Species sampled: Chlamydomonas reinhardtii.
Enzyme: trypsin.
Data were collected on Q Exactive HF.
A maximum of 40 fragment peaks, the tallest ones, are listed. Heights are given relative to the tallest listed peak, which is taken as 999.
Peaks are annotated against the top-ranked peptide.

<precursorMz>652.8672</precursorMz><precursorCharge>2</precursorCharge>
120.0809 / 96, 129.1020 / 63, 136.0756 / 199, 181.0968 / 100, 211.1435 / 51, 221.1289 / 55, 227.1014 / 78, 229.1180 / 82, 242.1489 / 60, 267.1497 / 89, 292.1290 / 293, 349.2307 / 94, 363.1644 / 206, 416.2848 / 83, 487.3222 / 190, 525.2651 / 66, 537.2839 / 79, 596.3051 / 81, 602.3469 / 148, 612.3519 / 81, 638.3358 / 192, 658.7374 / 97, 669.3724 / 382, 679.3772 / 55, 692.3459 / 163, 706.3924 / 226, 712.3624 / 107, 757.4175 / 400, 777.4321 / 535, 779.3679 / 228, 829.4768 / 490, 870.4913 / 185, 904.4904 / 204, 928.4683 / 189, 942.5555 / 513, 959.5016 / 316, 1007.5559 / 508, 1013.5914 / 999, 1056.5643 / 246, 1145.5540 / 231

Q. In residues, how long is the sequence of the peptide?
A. A total of 13 residues.

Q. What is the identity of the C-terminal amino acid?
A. That is lysine (K).

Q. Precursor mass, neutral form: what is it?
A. 1303.720 Da, calculated as (m/z − 1.00728) × 2.

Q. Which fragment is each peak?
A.
mz,ion
416.2848,y4
487.3222,y5
602.3469,y6
829.4768,y9
942.5555,y10
1013.5914,y11
292.1290,b2
363.1644,b3
129.1020,y1-H2O
242.1489,internal ALG
136.0756,imm(Y)

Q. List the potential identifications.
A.
  YQALGGLDAGLVK (confidence 99%)

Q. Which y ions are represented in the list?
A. y4, y5, y6, y9, y10 and y11.

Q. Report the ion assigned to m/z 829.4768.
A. You are looking at y9 at m/z 829.4768, which corresponds to the last 9 residues (GGLDAGLVK), charge 1+.

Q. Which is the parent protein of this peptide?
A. Uncharacterized protein (CHLRE_16g678000v5, A0A2K3CV95), residues 269 to 281.

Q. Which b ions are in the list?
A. b2 and b3.